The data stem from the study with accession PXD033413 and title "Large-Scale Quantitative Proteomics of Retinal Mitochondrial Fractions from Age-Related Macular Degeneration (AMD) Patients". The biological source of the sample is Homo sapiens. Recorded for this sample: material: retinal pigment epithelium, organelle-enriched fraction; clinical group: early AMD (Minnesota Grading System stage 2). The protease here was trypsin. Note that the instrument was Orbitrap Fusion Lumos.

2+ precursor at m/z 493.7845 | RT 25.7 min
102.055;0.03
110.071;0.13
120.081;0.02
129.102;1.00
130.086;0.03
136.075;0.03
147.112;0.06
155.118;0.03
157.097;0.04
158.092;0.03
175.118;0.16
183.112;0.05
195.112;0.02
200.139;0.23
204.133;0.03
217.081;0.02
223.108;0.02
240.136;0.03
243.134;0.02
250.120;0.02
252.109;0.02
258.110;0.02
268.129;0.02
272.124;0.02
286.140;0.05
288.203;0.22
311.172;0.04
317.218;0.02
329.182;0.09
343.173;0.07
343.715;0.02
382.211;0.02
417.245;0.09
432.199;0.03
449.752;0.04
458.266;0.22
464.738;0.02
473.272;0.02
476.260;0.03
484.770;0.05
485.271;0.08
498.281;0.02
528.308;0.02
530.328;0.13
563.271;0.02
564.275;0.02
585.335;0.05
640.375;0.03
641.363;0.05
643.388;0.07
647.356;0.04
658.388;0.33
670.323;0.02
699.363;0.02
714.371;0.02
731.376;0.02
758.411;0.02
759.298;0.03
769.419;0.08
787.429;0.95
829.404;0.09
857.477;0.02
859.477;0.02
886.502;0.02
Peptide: AKEQLEIR
Conf.: confident, 99%
Could also be: -
Molecular formula: C42H75N13O14
Calculated mass: 985.5556 Da
Precursor error: -1.2 ppm
Matched intensity: 55%
Backbone bonds with an ion: 7 of 7
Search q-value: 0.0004
From protein: Amyloid beta precursor like protein 2 (APLP2, Q06481)
Measured neutral mass: 985.554 Da
Identified fragments: 787.43 [y6]; 658.39 [y5]; 200.14 [b2]; 458.27 [y7++]; 288.20 [y2]; 175.12 [y1]; 530.33 [y4]; 329.18 [b3]; 417.25 [y3]; 485.27 [parent-NH3++]; 769.42 [y6-H2O]; 183.11 [b2-NH3]; 641.36 [y5-NH3]; 449.75 [y7-NH3++]; 311.17 [b3-H2O]; 102.06 [imm. E]; 158.09 [y1-NH3]; 640.38 [y5-H2O]; 243.13 [internal LE]; 699.36 [b6]; 258.11 [internal EQ]